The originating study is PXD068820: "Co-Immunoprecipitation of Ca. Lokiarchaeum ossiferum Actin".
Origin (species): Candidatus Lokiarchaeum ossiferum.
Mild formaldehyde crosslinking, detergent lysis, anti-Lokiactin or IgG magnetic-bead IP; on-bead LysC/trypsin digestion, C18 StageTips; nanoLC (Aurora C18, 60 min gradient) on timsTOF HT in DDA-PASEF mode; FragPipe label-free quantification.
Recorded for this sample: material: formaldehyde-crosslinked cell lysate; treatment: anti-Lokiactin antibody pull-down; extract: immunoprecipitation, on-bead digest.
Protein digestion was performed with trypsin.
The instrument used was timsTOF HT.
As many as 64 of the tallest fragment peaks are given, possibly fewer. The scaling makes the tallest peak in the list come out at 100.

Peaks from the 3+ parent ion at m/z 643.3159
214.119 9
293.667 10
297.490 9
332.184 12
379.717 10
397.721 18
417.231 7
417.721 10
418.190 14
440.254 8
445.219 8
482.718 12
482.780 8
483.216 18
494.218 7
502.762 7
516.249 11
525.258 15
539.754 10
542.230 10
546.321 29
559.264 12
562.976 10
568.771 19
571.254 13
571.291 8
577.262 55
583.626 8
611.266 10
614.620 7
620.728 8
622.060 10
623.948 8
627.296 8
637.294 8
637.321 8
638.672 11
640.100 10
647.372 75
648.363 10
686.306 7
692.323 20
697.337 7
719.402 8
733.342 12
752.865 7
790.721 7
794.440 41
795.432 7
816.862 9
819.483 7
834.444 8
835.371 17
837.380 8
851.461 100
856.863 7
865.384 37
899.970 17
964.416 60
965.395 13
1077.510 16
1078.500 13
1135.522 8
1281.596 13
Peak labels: y5 546.321, y6 +T 647.372, y7 +F 794.440, y7++ 397.721, y8 +G 851.461, y9++ +L 482.780, b7 835.371, b7++ 418.190, b8 +E 964.416, b8++ 482.718, b9 +L 1077.510, b11 +GF 1281.596, y8-NH3 834.444, y8-H2O++ 417.231, y8-NH3++ 417.721, b13-H2O++ 733.342, parent-H2O+++ 637.321
ID: MFRDGLDELGFTTIQGK, probability 0.90
Mass error: -13.0 ppm; Intensity explained: 46%; Bonds covered: 6 of 16; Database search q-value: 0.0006